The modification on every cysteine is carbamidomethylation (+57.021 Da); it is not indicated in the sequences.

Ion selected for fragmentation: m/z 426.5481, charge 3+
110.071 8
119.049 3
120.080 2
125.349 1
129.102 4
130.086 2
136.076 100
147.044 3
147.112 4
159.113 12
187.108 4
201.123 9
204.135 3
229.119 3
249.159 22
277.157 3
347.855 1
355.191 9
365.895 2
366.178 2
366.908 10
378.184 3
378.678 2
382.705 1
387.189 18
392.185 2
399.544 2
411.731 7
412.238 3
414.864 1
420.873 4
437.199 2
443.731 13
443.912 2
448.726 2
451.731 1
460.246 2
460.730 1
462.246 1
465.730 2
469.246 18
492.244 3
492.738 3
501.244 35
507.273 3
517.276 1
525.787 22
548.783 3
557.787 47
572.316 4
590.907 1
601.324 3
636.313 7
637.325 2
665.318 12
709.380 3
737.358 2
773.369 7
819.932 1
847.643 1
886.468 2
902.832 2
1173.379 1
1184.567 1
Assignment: YLDIHERM(+15.99)GK (confidence 99%)
Modified residues: oxidation on M8 | Molecular formula: C55H88N16O17S | Precursor mass error: -0.7 ppm | Explained intensity: 81% | Bonds covered: 8 of 9 | From protein: Mitochondrial import inner membrane translocase subunit Tim10 (TIMM10, P62072) | Protein's organism: Homo sapiens | Precursor neutral mass: 1276.622 Da | Order not shown by the fragments: R7-M8
Fragment assignments: 136.08 = imm(Y) | 557.79 = y9^2 | 501.24 = y8^2 | 249.16 = a2 | 525.79 = y9-CH4SO^2 | 469.25 = y8-CH4SO^2 | 387.19 = y6^2 | 443.73 = y7^2 | 355.19 = y6-CH4SO^2 | 201.12 = int. LD-CO | 110.07 = imm(H) | 411.73 = y7-CH4SO^2 | 773.37 = y6 | 636.31 = y5 | 147.11 = y1 | 187.11 = y2-NH3 | 572.32 = y5-CH4SO | 420.87 = prec-NH3^3 | 129.10 = y1-H2O | 229.12 = int. LD | 548.78 = y9-H2O^2 | 492.74 = y8-NH3^2 | 507.27 = y4 | 204.14 = y2 | 492.24 = y8-H2O^2 | 378.18 = y6-H2O^2 | 277.16 = b2 | 130.09 = y1-NH3 | 366.18 = int. DIH | 378.68 = y6-NH3^2 | 886.47 = y7 | 392.19 = b3

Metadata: Derived from Homo sapiens. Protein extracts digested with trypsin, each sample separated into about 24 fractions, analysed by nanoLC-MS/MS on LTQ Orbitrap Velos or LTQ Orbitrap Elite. The proteins were cleaved with trypsin. Spectra were acquired by HCD fragmentation.